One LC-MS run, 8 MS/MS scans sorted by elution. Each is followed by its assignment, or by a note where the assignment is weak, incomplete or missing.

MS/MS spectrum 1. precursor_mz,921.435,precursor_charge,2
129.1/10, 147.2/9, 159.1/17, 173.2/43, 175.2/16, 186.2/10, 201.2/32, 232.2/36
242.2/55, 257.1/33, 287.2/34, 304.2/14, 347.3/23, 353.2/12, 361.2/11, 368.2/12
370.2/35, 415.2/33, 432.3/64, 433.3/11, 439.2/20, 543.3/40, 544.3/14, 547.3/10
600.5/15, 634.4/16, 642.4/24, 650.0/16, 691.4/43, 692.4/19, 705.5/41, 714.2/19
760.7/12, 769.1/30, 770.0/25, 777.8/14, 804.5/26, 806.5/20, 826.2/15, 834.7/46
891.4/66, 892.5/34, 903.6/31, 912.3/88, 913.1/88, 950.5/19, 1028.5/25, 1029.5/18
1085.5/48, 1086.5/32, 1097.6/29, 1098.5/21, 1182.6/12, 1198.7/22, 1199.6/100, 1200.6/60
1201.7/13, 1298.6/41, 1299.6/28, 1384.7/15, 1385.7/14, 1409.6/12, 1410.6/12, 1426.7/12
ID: [Carbamyl]-MLQQVNGHSLGSDAEGR 85%
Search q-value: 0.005; Order not shown by the fragments: M1-Q3, G16-R17
Annotation:
129.1/10 ?, 147.2/9 a1, 159.1/17 ?, 173.2/43 ?, 175.2/16 y1 or b1, 186.2/10 ?, 201.2/32 ?, 232.2/36 y2
242.2/55 ?, 257.1/33 ?, 287.2/34 ?, 304.2/14 ?, 347.3/23 ?, 353.2/12 ?, 361.2/11 y3, 368.2/12 ?
370.2/35 ?, 415.2/33 y4-NH3, 432.3/64 y4, 433.3/11 y4 isotope, 439.2/20 ?, 543.3/40 y11++, 544.3/14 b4, 547.3/10 y5
600.5/15 y12++, 634.4/16 y6, 642.4/24 ?, 650.0/16 y13++, 691.4/43 y7, 692.4/19 y7 isotope, 705.5/41 ?, 714.2/19 y14++
760.7/12 ?, 769.1/30 ?, 770.0/25 ?, 777.8/14 ?, 804.5/26 y8, 806.5/20 ?, 826.2/15 ?, 834.7/46 y16++ or b16++
891.4/66 y9, 892.5/34 y9 isotope, 903.6/31 ?, 912.3/88 p-H2O++, 913.1/88 ?, 950.5/19 ?, 1028.5/25 y10, 1029.5/18 y10 isotope
1085.5/48 y11, 1086.5/32 y11 isotope, 1097.6/29 ?, 1098.5/21 ?, 1182.6/12 y12-NH3, 1198.7/22 ?, 1199.6/100 y12, 1200.6/60 y12 isotope
1201.7/13 ?, 1298.6/41 y13, 1299.6/28 y13 isotope, 1384.7/15 ?, 1385.7/14 ?, 1409.6/12 y14-NH3, 1410.6/12 ?, 1426.7/12 y14

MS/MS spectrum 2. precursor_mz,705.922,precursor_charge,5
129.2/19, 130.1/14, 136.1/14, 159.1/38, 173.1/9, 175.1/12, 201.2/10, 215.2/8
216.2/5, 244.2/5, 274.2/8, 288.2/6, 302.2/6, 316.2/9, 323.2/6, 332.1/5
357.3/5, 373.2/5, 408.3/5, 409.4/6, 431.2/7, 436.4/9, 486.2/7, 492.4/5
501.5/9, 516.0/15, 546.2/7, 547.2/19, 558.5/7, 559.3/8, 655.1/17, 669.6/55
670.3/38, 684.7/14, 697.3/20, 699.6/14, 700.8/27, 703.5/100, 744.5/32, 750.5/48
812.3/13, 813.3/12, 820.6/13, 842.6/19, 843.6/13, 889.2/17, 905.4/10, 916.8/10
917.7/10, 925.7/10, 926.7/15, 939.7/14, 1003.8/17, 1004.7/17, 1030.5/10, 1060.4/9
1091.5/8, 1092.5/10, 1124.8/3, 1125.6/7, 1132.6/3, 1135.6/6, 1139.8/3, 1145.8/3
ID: LSENNCSLDDWEIGAGHLSSSAFNSEKN[Deamidated]ESKR 30%; LSENNCSLDDWEIGAGHLSSSAFN[Deamidated]SEKNESKR 20%; LSENN[Deamidated]CSLDDWEIGAGHLSSSAFNSEKNESKR 20%; LSEN[Deamidated]NCSLDDWEIGAGHLSSSAFNSEKNESKR 15%
Annotation (top candidate):
129.2/19 ?, 130.1/14 ?, 136.1/14 ?, 159.1/38 W immonium, 173.1/9 a2, 175.1/12 y1, 201.2/10 b2, 215.2/8 ?
216.2/5 ?, 244.2/5 ?, 274.2/8 ?, 288.2/6 ?, 302.2/6 a3, 316.2/9 ?, 323.2/6 ?, 332.1/5 ?
357.3/5 ?, 373.2/5 y3-NH3, 408.3/5 ?, 409.4/6 ?, 431.2/7 ?, 436.4/9 ?, 486.2/7 ?, 492.4/5 ?
501.5/9 ?, 516.0/15 ?, 546.2/7 ?, 547.2/19 ?, 558.5/7 b5, 559.3/8 ?, 655.1/17 ?, 669.6/55 y19+++
670.3/38 ?, 684.7/14 ?, 697.3/20 ?, 699.6/14 y12++, 700.8/27 ?, 703.5/100 ?, 744.5/32 y6-H2O or y21-H2O+++, 750.5/48 y21+++
812.3/13 ?, 813.3/12 ?, 820.6/13 ?, 842.6/19 ?, 843.6/13 ?, 889.2/17 y24+++, 905.4/10 ?, 916.8/10 ?
917.7/10 ?, 925.7/10 ?, 926.7/15 ?, 939.7/14 ?, 1003.8/17 ?, 1004.7/17 ?, 1030.5/10 ?, 1060.4/9 y20++ or y29-H2O+++
1091.5/8 b10, 1092.5/10 y9, 1124.8/3 ?, 1125.6/7 ?, 1132.6/3 ?, 1135.6/6 ?, 1139.8/3 ?, 1145.8/3 ?

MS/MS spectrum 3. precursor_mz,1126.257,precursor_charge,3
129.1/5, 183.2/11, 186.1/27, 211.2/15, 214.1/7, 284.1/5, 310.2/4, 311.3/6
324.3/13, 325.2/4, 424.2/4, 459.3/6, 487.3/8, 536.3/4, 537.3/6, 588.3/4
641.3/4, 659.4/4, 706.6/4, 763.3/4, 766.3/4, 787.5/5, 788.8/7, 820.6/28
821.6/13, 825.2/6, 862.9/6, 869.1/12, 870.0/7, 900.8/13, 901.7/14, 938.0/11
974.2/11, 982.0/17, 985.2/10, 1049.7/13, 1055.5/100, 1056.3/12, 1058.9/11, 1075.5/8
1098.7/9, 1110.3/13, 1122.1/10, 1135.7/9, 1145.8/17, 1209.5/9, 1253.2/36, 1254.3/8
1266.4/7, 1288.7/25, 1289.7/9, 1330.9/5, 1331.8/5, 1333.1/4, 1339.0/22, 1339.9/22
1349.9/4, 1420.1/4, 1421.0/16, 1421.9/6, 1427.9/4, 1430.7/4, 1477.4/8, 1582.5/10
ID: NVPILYTASQACLQHPDVAAYKAN[Deamidated]RDLIYK 70%; NVPILYTASQACLQ[Deamidated]HPDVAAYKANRDLIYK 5%
Annotation (top candidate):
129.1/5 y1-H2O, 183.2/11 ?, 186.1/27 a2, 211.2/15 ?, 214.1/7 b2, 284.1/5 ?, 310.2/4 y2, 311.3/6 b3
324.3/13 ?, 325.2/4 ?, 424.2/4 b4, 459.3/6 ?, 487.3/8 ?, 536.3/4 y4, 537.3/6 b5, 588.3/4 ?
641.3/4 ?, 659.4/4 ?, 706.6/4 ?, 763.3/4 ?, 766.3/4 ?, 787.5/5 ?, 788.8/7 ?, 820.6/28 b15++
821.6/13 ?, 825.2/6 ?, 862.9/6 ?, 869.1/12 b16++, 870.0/7 ?, 900.8/13 ?, 901.7/14 ?, 938.0/11 y16++
974.2/11 ?, 982.0/17 ?, 985.2/10 ?, 1049.7/13 ?, 1055.5/100 y28+++, 1056.3/12 ?, 1058.9/11 y18++, 1075.5/8 ?
1098.7/9 ?, 1110.3/13 y19++, 1122.1/10 ?, 1135.7/9 ?, 1145.8/17 y20++, 1209.5/9 y21++, 1253.2/36 y22++, 1254.3/8 ?
1266.4/7 ?, 1288.7/25 y23++, 1289.7/9 ?, 1330.9/5 ?, 1331.8/5 ?, 1333.1/4 ?, 1339.0/22 y24++, 1339.9/22 ?
1349.9/4 ?, 1420.1/4 ?, 1421.0/16 y25++ or b26++, 1421.9/6 ?, 1427.9/4 ?, 1430.7/4 ?, 1477.4/8 y26++, 1582.5/10 y28++

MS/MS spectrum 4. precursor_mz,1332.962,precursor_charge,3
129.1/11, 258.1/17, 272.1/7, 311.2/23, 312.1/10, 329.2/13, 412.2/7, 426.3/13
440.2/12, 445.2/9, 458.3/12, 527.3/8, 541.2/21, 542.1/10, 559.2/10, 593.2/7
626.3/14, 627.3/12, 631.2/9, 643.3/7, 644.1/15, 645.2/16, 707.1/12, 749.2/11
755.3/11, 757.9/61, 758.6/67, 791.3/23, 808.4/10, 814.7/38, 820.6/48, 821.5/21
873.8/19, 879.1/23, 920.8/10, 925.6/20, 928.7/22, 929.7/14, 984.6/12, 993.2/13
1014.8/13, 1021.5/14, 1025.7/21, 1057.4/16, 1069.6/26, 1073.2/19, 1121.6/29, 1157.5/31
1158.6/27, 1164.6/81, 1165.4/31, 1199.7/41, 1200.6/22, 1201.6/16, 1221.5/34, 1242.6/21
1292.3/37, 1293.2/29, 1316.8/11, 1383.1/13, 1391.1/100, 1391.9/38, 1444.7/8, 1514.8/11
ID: EAQETCEPEAQPLEQGAAEEVELPGTEERPVLSSQSK as its M+1 isotope 85%
Order not shown by the fragments: E1-Q3, C6-E7, P8-Q11, P12-E14, G16-A18, E22-L23, P24-K37
Annotation:
129.1/11 y1-H2O, 258.1/17 ?, 272.1/7 ?, 311.2/23 b3-H2O, 312.1/10 ?, 329.2/13 b3, 412.2/7 ?, 426.3/13 ?
440.2/12 b4-H2O, 445.2/9 ?, 458.3/12 b4, 527.3/8 ?, 541.2/21 b5-H2O, 542.1/10 b5-H2O isotope, 559.2/10 b5, 593.2/7 ?
626.3/14 ?, 627.3/12 ?, 631.2/9 ?, 643.3/7 ?, 644.1/15 b6-H2O, 645.2/16 b6-NH3, 707.1/12 ?, 749.2/11 ?
755.3/11 ?, 757.9/61 y14++, 758.6/67 ?, 791.3/23 b7, 808.4/10 ?, 814.7/38 y23+++ or y15++, 820.6/48 ?, 821.5/21 ?
873.8/19 ?, 879.1/23 y16++, 920.8/10 ?, 925.6/20 ?, 928.7/22 y17++, 929.7/14 ?, 984.6/12 ?, 993.2/13 y18++
1014.8/13 ?, 1021.5/14 ?, 1025.7/21 ?, 1057.4/16 y19++, 1069.6/26 ?, 1073.2/19 ?, 1121.6/29 ?, 1157.5/31 y22++
1158.6/27 ?, 1164.6/81 ?, 1165.4/31 ?, 1199.7/41 ?, 1200.6/22 ?, 1201.6/16 ?, 1221.5/34 y23++, 1242.6/21 y11-NH3
1292.3/37 ?, 1293.2/29 ?, 1316.8/11 ?, 1383.1/13 ?, 1391.1/100 y26++, 1391.9/38 ?, 1444.7/8 ?, 1514.8/11 y14

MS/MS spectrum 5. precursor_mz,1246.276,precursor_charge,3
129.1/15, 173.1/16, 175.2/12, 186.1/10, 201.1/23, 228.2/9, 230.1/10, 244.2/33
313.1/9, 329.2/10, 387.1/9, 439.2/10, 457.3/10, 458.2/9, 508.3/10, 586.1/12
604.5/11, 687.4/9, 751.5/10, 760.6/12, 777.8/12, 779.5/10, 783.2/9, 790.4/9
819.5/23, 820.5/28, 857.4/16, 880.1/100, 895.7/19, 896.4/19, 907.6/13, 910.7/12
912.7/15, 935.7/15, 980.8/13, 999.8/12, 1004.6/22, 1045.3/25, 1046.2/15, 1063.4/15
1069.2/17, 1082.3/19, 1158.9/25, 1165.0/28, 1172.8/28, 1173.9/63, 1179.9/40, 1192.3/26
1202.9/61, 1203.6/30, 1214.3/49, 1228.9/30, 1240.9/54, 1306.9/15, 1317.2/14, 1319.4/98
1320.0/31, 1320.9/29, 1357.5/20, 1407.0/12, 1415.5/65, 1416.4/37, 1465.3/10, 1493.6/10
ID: TVQGAFFGVPVYKDHENCISGEDITHNGIVYTPK as its M+1 isotope 80%; TVQGAFFGVPVYKDHENCISGEDITHN[Deamidated]GIVYTPK 5%
Annotation (top candidate):
129.1/15 y1-H2O, 173.1/16 a2 or y3++, 175.2/12 ?, 186.1/10 ?, 201.1/23 b2, 228.2/9 ?, 230.1/10 ?, 244.2/33 y2
313.1/9 ?, 329.2/10 b3, 387.1/9 ?, 439.2/10 b5-H2O, 457.3/10 b5, 458.2/9 ?, 508.3/10 y4, 586.1/12 ?
604.5/11 b6, 687.4/9 ?, 751.5/10 b7, 760.6/12 ?, 777.8/12 ?, 779.5/10 ?, 783.2/9 ?, 790.4/9 b8-H2O
819.5/23 ?, 820.5/28 ?, 857.4/16 ?, 880.1/100 ?, 895.7/19 ?, 896.4/19 ?, 907.6/13 b9, 910.7/12 ?
912.7/15 ?, 935.7/15 ?, 980.8/13 ?, 999.8/12 ?, 1004.6/22 b10, 1045.3/25 ?, 1046.2/15 ?, 1063.4/15 ?
1069.2/17 ?, 1082.3/19 ?, 1158.9/25 ?, 1165.0/28 ?, 1172.8/28 ?, 1173.9/63 ?, 1179.9/40 ?, 1192.3/26 ?
1202.9/61 ?, 1203.6/30 ?, 1214.3/49 ?, 1228.9/30 ?, 1240.9/54 ?, 1306.9/15 ?, 1317.2/14 y23++, 1319.4/98 ?
1320.0/31 ?, 1320.9/29 ?, 1357.5/20 y12 or y24-H2O++, 1407.0/12 ?, 1415.5/65 y25++, 1416.4/37 ?, 1465.3/10 ?, 1493.6/10 y27++

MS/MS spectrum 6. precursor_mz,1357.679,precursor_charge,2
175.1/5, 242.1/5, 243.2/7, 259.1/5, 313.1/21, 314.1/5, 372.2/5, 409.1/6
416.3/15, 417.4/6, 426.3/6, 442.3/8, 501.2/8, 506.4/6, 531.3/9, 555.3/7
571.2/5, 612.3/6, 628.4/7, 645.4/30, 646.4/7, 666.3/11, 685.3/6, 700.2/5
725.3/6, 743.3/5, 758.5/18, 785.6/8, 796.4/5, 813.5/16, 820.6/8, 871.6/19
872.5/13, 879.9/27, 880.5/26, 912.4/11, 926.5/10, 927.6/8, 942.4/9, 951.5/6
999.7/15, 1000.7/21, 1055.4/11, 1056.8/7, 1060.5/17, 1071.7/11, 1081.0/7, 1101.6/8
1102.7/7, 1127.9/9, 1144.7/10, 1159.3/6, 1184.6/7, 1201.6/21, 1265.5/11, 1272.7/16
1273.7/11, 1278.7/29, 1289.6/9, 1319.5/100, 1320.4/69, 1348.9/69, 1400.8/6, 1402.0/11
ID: IAQLEEELEEEQGNTELINDRLK as its M+1 isotope 75%; IAQLEEELEEEQ[Deamidated]GNTELINDRLK 10%
Annotation (top candidate):
175.1/5 ?, 242.1/5 ?, 243.2/7 y2-NH3, 259.1/5 ?, 313.1/21 b3, 314.1/5 ?, 372.2/5 ?, 409.1/6 ?
416.3/15 y3, 417.4/6 ?, 426.3/6 b4, 442.3/8 ?, 501.2/8 ?, 506.4/6 ?, 531.3/9 y4, 555.3/7 b5
571.2/5 ?, 612.3/6 ?, 628.4/7 y5-NH3, 645.4/30 y5, 646.4/7 y5 isotope, 666.3/11 b6-H2O, 685.3/6 ?, 700.2/5 ?
725.3/6 ?, 743.3/5 ?, 758.5/18 y6, 785.6/8 ?, 796.4/5 b7-NH3, 813.5/16 b7, 820.6/8 ?, 871.6/19 y7
872.5/13 y7 isotope, 879.9/27 ?, 880.5/26 ?, 912.4/11 ?, 926.5/10 b8, 927.6/8 ?, 942.4/9 ?, 951.5/6 ?
999.7/15 ?, 1000.7/21 y8, 1055.4/11 b9, 1056.8/7 ?, 1060.5/17 ?, 1071.7/11 ?, 1081.0/7 ?, 1101.6/8 y9
1102.7/7 y9 isotope, 1127.9/9 ?, 1144.7/10 y19++, 1159.3/6 ?, 1184.6/7 b10, 1201.6/21 y20++, 1265.5/11 y21++, 1272.7/16 y11
1273.7/11 y11 isotope, 1278.7/29 ?, 1289.6/9 ?, 1319.5/100 ?, 1320.4/69 ?, 1348.9/69 ?, 1400.8/6 y12, 1402.0/11 ?

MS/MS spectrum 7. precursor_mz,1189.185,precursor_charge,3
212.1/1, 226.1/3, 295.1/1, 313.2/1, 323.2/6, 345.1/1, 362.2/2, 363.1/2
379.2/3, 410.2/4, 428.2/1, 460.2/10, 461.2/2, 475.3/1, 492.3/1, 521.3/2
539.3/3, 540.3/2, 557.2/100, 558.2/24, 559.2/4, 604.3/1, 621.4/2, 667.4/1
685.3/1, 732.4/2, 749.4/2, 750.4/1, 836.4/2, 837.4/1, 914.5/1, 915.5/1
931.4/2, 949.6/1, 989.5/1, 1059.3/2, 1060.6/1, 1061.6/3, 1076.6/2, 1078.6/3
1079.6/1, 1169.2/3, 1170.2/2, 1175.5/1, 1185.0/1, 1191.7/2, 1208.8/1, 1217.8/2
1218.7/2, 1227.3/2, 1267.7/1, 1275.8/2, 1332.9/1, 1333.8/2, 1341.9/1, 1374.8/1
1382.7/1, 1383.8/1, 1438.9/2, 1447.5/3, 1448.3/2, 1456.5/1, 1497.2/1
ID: QLHIEGASLELSDDDTES[Phospho]KTSDVNDTQPPQSE 30%; QLHIEGASLELS[Phospho]DDDTESKTSDVNDTQPPQSE 25%; QLHIEGASLELSDDDTESKTS[Phospho]DVNDTQPPQSE 20%; QLHIEGASLELSDDDTESKT[Phospho]SDVNDTQPPQSE 10%
Annotation (top candidate):
212.1/1 ?, 226.1/3 ?, 295.1/1 ?, 313.2/1 ?, 323.2/6 ?, 345.1/1 ?, 362.2/2 ?, 363.1/2 ?
379.2/3 b3, 410.2/4 ?, 428.2/1 ?, 460.2/10 y4, 461.2/2 y4 isotope, 475.3/1 ?, 492.3/1 ?, 521.3/2 ?
539.3/3 y5-H2O, 540.3/2 ?, 557.2/100 y5, 558.2/24 y5 isotope, 559.2/4 ?, 604.3/1 ?, 621.4/2 ?, 667.4/1 ?
685.3/1 ?, 732.4/2 b7-NH3, 749.4/2 b7, 750.4/1 b7 isotope, 836.4/2 ?, 837.4/1 ?, 914.5/1 ?, 915.5/1 ?
931.4/2 b9-H2O, 949.6/1 ?, 989.5/1 ?, 1059.3/2 ?, 1060.6/1 ?, 1061.6/3 b10-NH3, 1076.6/2 ?, 1078.6/3 b10
1079.6/1 b10 isotope, 1169.2/3 b21++, 1170.2/2 ?, 1175.5/1 ?, 1185.0/1 ?, 1191.7/2 ?, 1208.8/1 ?, 1217.8/2 ?
1218.7/2 ?, 1227.3/2 ?, 1267.7/1 ?, 1275.8/2 ?, 1332.9/1 ?, 1333.8/2 ?, 1341.9/1 ?, 1374.8/1 ?
1382.7/1 ?, 1383.8/1 ?, 1438.9/2 ?, 1447.5/3 ?, 1448.3/2 ?, 1456.5/1 ?, 1497.2/1 ?

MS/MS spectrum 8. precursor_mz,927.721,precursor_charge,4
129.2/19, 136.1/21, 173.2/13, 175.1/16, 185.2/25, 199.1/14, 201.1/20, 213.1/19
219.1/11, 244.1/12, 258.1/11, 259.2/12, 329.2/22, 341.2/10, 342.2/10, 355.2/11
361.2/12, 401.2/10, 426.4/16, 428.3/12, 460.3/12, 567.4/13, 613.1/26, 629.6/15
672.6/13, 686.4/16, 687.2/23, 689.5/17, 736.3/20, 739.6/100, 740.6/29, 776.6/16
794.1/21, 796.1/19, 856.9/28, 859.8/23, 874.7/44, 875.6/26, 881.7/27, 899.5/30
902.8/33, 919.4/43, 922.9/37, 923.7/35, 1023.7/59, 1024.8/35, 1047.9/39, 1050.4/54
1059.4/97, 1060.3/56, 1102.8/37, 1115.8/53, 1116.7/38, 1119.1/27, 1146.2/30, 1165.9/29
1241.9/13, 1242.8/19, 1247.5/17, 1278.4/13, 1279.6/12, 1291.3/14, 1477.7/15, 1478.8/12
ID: VLAGLLHLGNVHFVDSEDEALPCQVMDDTKVSVR as its M+1 isotope 98%
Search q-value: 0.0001; Order not shown by the fragments: V1-L2, A3-G4, H7-H12, F13-V14, D15-E19, C23-V25, T29-K30, S32-V33
Annotation:
129.2/19 ?, 136.1/21 ?, 173.2/13 ?, 175.1/16 y1, 185.2/25 a2, 199.1/14 ?, 201.1/20 ?, 213.1/19 b2
219.1/11 ?, 244.1/12 ?, 258.1/11 ?, 259.2/12 ?, 329.2/22 ?, 341.2/10 b4, 342.2/10 ?, 355.2/11 ?
361.2/12 y3, 401.2/10 ?, 426.4/16 ?, 428.3/12 ?, 460.3/12 y4, 567.4/13 b6, 613.1/26 b12++, 629.6/15 ?
672.6/13 ?, 686.4/16 b7-H2O or b13++, 687.2/23 ?, 689.5/17 y6, 736.3/20 b14++, 739.6/100 y13++, 740.6/29 ?, 776.6/16 b22+++
794.1/21 ?, 796.1/19 y14++, 856.9/28 ?, 859.8/23 ?, 874.7/44 ?, 875.6/26 ?, 881.7/27 ?, 899.5/30 ?
902.8/33 ?, 919.4/43 y8, 922.9/37 p-H2O++++, 923.7/35 ?, 1023.7/59 b19++, 1024.8/35 ?, 1047.9/39 y28+++, 1050.4/54 y9
1059.4/97 b20++, 1060.3/56 ?, 1102.8/37 ?, 1115.8/53 b21++, 1116.7/38 ?, 1119.1/27 y20++, 1146.2/30 ?, 1165.9/29 ?
1241.9/13 y22++, 1242.8/19 ?, 1247.5/17 ?, 1278.4/13 ?, 1279.6/12 ?, 1291.3/14 ?, 1477.7/15 y13, 1478.8/12 y13 isotope

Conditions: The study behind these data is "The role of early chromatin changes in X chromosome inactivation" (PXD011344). Species: Mus musculus. Enzyme: trypsin. Instrument used: Orbitrap Fusion. Fragmentation used: HCD. Fragment m/z values are accurate only to about 0.5.